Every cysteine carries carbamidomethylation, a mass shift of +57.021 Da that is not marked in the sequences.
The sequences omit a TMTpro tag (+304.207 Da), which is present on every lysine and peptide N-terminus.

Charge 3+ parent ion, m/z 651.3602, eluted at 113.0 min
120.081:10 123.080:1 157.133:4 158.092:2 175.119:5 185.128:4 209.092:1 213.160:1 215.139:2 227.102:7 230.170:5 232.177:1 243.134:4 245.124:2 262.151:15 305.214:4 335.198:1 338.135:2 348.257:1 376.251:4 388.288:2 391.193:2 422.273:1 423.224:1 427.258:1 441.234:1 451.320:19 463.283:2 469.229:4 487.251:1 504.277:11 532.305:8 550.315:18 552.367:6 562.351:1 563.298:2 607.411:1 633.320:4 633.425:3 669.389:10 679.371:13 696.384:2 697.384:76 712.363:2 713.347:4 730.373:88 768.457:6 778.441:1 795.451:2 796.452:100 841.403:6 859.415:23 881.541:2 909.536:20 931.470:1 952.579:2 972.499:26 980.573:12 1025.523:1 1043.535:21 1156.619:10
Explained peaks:
175.119  y1 +R
262.151  y2 +S
391.193  y3 +E
504.277  y4 +L
633.320  y5 +E
730.373  y6 +P
859.415  y7 +E
972.499  y8 +L
1043.535  y9 +A
1156.619  y10 +L
376.251  b1 +A
463.283  b2 +S
550.315  b3 +S
697.384  b4 +F
796.452  b5 +V
909.536  b6 +L
980.573  b7 +A
158.092  y1-NH3
245.124  y2-NH3
487.251  y4-NH3
712.363  y6-H2O
713.347  y6-NH3
841.403  y7-H2O
1025.523  y9-H2O
532.305  b3-H2O
679.371  b4-H2O
778.441  b5-H2O
348.257  a1
669.389  a4
768.457  a5
881.541  a6
952.579  a7
157.133  int. LA-CO
185.128  int. LA
209.092  int. EP-H2O
213.160  int. VL
215.139  int. LE-CO
227.102  int. EP
243.134  int. LE
427.258  int. LALE
469.229  int. LEPE
120.081  imm(F)
305.214  cleaved tag
Peptide call: ASSFVLALEPELESR
Probability correct: 99%
Chemical formula: C81[13C]7H143N19[15N]2O28; Calculated monoisotopic mass: 1951.0587 Da; Intensity explained: 91%; Backbone bonds with an ion: 14 of 14; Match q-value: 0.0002; Protein: Dolichyl-diphosphooligosaccharide--protein glycosyltransferase subunit 1 (Rpn1, Q91YQ5); Protein positions: 67-81; Species: Mus musculus

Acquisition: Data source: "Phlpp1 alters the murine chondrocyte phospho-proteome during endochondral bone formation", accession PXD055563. Species sampled: Mus musculus. Conditions of this sample: material: chondrocytes; extract: phosphopeptide enriched (Fe-NTA); fraction: 04. The proteins had been digested by trypsin. Measurements were performed with Orbitrap Fusion Lumos as the instrument.